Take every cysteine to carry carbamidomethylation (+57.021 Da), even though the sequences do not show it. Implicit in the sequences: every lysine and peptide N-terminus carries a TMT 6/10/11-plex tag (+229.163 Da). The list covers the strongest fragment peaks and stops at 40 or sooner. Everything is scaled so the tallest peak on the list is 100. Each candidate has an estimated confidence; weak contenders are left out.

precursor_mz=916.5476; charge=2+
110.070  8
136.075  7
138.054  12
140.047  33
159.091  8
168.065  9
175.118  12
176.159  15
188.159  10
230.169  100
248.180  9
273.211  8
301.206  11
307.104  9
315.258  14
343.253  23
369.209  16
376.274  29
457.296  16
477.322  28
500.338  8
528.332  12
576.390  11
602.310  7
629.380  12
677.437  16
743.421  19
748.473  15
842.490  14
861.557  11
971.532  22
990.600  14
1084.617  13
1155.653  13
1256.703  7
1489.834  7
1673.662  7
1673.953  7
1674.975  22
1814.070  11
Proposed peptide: LNATNVELATVTK
Probability correct: 99%
Alternative assignments: none close
Precursor error: -0.8 ppm | Bond coverage: 12 of 12 | Protein's organism: Nematostella vectensis | Neutral mass: 1831.081 Da
Peaks accounted for:
* 376.274 = y1
* 477.322 = y2
* 576.390 = y3
* 677.437 = y4
* 748.473 = y5
* 861.557 = y6
* 990.600 = y7
* 1489.834 = y12
* 343.253 = b1
* 457.296 = b2
* 528.332 = b3
* 629.380 = b4
* 743.421 = b5
* 842.490 = b6
* 971.532 = b7
* 1084.617 = b8
* 1155.653 = b9
* 1256.703 = b10
* 315.258 = a1
* 500.338 = a3
* 230.169 = intact tag

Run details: Sample organism: Nematostella vectensis. Conditions of this sample: material: decellularized mesoglea (extracellular matrix). Proteolytic enzyme: trypsin. Spectra from Q Exactive.